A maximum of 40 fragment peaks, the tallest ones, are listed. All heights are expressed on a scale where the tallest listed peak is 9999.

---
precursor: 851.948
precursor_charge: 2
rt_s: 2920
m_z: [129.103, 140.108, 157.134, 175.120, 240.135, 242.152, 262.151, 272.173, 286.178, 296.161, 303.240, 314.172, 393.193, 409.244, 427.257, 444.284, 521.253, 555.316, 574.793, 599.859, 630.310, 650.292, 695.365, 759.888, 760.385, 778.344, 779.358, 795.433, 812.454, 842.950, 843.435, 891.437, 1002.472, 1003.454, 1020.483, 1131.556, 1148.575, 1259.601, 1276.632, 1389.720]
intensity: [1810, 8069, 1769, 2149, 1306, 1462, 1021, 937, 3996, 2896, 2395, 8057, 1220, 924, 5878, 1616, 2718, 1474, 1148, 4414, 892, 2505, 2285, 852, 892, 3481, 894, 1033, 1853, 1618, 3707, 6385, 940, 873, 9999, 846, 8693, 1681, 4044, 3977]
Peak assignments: 157.13 a1+; 175.12 y1+; 242.15 internal LQ; 262.15 y2+; 286.18 a2+; 296.16 b2-H2O+; 314.17 b2+; 393.19 y3+; 409.24 b3-H2O+; 427.26 b3+; 521.25 y4+; 555.32 b4+; 574.79 y9++; 630.31 y10-NH3++; 650.29 y5+; 695.37 y11++; 759.89 y12++; 760.39 y12++ isotope; 795.43 b6-NH3+; 812.45 b6+; 843.44 prec-NH3++; 891.44 y7+; 1002.47 y8-H2O+; 1003.45 y8-NH3+; 1020.48 y8+; 1131.56 y9-NH3+; 1148.58 y9+; 1259.60 y10-NH3+; 1276.63 y10+; 1389.72 y11+
Assignment: [+56.0262]-KELQKELQEQMSR
Confidence in the match: 65%
Lower-ranked matches: K[+56.0262]ELQKELQEQMSR, 25%
Too few site-determining ions to place the modification firmly.
Protein: eIF5-mimic protein 2 (BZW1, Q7L1Q6); Residues: 255-267; Protein's organism: Homo sapiens

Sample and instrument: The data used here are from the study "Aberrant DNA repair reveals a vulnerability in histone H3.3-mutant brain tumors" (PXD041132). This sample is of Homo sapiens origin. The digesting enzyme was trypsin. Recorded with HCD fragmentation (instrument: Q Exactive HF).